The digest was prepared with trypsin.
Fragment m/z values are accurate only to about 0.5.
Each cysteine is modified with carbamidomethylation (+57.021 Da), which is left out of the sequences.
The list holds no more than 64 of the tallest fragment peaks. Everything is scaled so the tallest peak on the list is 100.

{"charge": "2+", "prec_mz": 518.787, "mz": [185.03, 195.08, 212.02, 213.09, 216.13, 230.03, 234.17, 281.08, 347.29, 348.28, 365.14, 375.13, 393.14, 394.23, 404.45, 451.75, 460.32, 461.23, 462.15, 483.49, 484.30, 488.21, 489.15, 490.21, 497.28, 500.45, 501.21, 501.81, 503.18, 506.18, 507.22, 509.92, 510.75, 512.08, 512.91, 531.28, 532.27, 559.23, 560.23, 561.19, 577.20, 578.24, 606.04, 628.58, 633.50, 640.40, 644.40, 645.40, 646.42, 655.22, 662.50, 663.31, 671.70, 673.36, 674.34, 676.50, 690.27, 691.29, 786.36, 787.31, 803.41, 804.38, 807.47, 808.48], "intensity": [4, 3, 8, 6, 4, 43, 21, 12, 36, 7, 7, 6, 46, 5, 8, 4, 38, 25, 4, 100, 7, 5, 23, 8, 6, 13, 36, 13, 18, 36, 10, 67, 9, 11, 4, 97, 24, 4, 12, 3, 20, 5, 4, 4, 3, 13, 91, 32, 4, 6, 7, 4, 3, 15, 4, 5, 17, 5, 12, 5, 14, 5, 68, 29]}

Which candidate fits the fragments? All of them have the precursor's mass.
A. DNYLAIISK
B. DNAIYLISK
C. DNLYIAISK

Candidate A: DNYLAIISK. Looking at matched b and y ions, we get 14 for A, 10 for B and 10 for C.

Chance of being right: 99%
Assignments: 531.28 [y5], 644.40 [y6], 807.47 [y7], 509.92 [p-H2O^2], 393.14 [b3], 230.03 [b2], 460.32 [y4], 347.29 [y3], 506.18 [b4], 645.40 [y6 iso1], 808.48 [y7 iso1], 532.27 [y5 iso1], 489.15 [b4-NH3], 234.17 [y2], 577.20 [b5], 690.27 [b6], 673.36 [b6-NH3], 803.41 [b7], 560.23 [b5-NH3], 786.36 [b7-NH3], 507.22 [b4 iso1], 404.45 [y7^2], 490.21 [b4-NH3 iso1], 212.02 [b2-H2O], 365.14 [a3], 375.13 [b3-H2O], 578.24 [b5 iso1], 488.21 [b4-H2O], 691.29 [b6 iso1], 787.31 [b7-NH3 iso1], 804.38 [b7 iso1], 394.23 [b3 iso1], 674.34 [b6-NH3 iso1], 559.23 [b5-H2O], 216.13 [y2-H2O], 561.19 [b5-NH3 iso1]